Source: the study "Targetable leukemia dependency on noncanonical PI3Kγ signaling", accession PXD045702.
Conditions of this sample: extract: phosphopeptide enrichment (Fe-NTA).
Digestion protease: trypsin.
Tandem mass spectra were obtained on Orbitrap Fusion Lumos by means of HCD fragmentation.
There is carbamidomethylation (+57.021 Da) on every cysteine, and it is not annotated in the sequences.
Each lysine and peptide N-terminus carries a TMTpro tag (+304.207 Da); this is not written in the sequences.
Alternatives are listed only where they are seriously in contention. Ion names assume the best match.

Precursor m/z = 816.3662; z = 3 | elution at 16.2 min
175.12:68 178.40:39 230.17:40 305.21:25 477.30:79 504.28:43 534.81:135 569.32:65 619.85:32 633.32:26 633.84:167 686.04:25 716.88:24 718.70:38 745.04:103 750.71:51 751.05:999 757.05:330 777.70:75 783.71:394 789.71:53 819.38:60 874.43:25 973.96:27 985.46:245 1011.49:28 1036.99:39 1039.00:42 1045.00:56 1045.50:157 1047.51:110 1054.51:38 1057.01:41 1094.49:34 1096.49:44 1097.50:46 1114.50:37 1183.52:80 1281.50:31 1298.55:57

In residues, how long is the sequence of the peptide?
Residue count: 15.

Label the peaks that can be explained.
[(175.12, "y1 +R"), (504.28, "y4 +TVE"), (633.32, "y5 +E"), (819.38, "y7 +GE"), (477.30, "b3^2 +TKD"), (534.81, "b4^2 +D"), (985.46, "y9-H3PO4"), (1114.50, "y10-H3PO4"), (1281.50, "y11-H3PO4"), (569.32, "b5-H3PO4^2"), (633.84, "b6-H3PO4^2"), (783.71, "p-H3PO4^3"), (305.21, "whole tag")]

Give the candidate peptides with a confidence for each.
TKDDS(+79.97)EPS(+79.97)GEETVER (confidence 0.99)

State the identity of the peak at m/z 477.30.
Assignment for m/z 477.30: b3^2, i.e. the first 3 residues (TKD), charge 2+.